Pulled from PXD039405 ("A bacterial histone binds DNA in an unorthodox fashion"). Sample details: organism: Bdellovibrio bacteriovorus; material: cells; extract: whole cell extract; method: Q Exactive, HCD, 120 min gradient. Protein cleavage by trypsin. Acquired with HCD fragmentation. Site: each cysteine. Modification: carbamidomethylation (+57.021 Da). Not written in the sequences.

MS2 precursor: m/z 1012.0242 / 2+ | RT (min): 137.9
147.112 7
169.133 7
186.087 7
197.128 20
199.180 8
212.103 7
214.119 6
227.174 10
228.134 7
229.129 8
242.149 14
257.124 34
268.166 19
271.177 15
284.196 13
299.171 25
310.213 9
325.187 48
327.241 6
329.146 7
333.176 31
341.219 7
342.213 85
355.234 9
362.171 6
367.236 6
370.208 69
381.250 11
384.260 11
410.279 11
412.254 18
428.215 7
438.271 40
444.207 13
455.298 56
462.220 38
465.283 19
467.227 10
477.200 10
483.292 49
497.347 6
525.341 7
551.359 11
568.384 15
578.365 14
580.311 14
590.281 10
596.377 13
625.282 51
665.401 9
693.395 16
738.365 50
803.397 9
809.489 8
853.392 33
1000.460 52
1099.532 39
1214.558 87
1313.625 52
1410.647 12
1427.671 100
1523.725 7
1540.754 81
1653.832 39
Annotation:
- y1, 147.112
- y3, 333.176
- y4, 462.220
- y5, 625.282
- y6, 738.365
- y7, 853.392
- y8, 1000.460
- y9, 1099.532
- y10, 1214.558
- y11, 1313.625
- y12, 1427.671
- y13, 1540.754
- y14, 1653.832
- b4, 257.124
- b5, 370.208
- b6, 483.292
- b7, 596.377
- b9, 809.489
- y4-H2O, 444.207
- y12-NH3, 1410.647
- y13-NH3, 1523.725
- b6-H2O, 465.283
- b7-H2O, 578.365
- b8-NH3, 693.395
- a4, 229.129
- a5, 342.213
- a6, 455.298
- a7, 568.384
- int GAG, 186.087
- int LL-CO, 199.180
- int NV, 214.119
- int LL, 227.174
- int LN, 228.134
- int AGL, 242.149
- int GLL, 284.196
- int GAGL, 299.171
- int NVD, 329.146
- int LLN, 341.219
- int AGLL, 355.234
- int DVF, 362.171
- int NVDV, 428.215
- int DVFD, 477.200
Top hit: AGAGLLLNVDVFDLYEGEK
Posterior probability: 0.99
Other contenders: none close
Chemical formula: C92H143N21O30 | Monoisotopic mass: 2022.0310 Da | Precursor mass error: +1.4 ppm | Explained intensity: 80% | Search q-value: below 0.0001 | From protein: Phenylalanine--tRNA ligase beta subunit (pheT, Q6MMJ1) | Observed mass: 2022.034 Da